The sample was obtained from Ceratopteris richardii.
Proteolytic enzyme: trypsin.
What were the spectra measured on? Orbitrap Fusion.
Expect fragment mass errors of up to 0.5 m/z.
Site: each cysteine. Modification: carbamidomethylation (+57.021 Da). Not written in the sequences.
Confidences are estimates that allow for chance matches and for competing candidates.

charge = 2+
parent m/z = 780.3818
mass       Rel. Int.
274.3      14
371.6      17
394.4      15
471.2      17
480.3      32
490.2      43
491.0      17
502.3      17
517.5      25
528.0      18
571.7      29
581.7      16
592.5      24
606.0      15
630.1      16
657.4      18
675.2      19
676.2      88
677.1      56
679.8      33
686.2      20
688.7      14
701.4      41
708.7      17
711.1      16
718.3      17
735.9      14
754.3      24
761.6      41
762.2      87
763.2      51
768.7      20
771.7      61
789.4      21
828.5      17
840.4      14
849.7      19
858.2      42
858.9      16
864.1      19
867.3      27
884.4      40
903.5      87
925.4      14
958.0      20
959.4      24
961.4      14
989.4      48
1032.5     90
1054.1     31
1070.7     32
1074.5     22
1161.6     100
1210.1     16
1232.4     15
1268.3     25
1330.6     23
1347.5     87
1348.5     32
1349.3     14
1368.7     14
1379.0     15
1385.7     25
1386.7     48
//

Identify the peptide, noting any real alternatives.
IVDAEENLGESEVR
ID confidence: 99%

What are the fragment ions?
274.3 (y2) | 490.2 (y4) | 491.0 (y4 M+1) | 657.4 (b6) | 676.2 (y6) | 754.3 (b7-NH3) | 771.7 (p-H2O++) | 789.4 (y7) | 867.3 (b8-NH3) | 884.4 (b8) | 903.5 (y8) | 1032.5 (y9) | 1070.7 (b10) | 1161.6 (y10) | 1232.4 (y11) | 1330.6 (y12-NH3) | 1347.5 (y12) | 1348.5 (y12 M+1) | 1368.7 (b13-NH3) | 1385.7 (b13)

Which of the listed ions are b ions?
b6, b8, b10 and b13.

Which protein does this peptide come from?
26S proteasome regulatory subunit RPN7 (KP509_15G063400, A0A8T2T925), residues 85 to 98.

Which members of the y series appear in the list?
y2, y4, y6, y7, y8, y9, y10, y11 and y12.